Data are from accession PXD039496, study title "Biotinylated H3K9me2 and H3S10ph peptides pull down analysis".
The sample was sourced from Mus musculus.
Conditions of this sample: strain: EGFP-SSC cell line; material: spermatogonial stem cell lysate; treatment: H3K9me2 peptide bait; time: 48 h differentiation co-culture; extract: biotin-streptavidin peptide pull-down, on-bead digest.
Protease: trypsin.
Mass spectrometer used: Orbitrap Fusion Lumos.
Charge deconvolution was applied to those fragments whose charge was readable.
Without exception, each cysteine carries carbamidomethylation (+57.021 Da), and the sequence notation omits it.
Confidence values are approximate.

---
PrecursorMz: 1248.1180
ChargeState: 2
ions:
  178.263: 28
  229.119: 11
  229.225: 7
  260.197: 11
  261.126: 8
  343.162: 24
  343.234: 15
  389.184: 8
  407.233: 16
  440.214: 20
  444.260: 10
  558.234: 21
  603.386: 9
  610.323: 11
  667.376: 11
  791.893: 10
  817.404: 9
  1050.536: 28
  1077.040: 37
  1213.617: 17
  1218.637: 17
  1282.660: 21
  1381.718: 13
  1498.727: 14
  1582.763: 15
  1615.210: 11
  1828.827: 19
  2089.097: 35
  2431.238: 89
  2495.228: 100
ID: S(fo)INPLGGFVHYGEVTNDFIM(ox)LK [75%]; alternatively (fo)-SINPLGGFVHYGEVTNDFIM(ox)LK [10%]
Observed mass: 2494.221 Da
Fragment matches for the leading candidate:
2495.228,parent
1077.040,y(19) 2+
1050.536,b(10)
343.162,b(3)
1282.660,y(11)
440.214,b(4)
1828.827,b(17)
1218.637,y(11)-CH4SO
1213.617,b(11)
407.233,y(3)
343.234,y(3)-CH4SO
1582.763,y(13)
1498.727,b(14)
260.197,y(2)
610.323,b(6)
667.376,y(5)
229.119,b(2)
791.893,y(13) 2+
603.386,y(5)-CH4SO
261.126,internal IM(ox)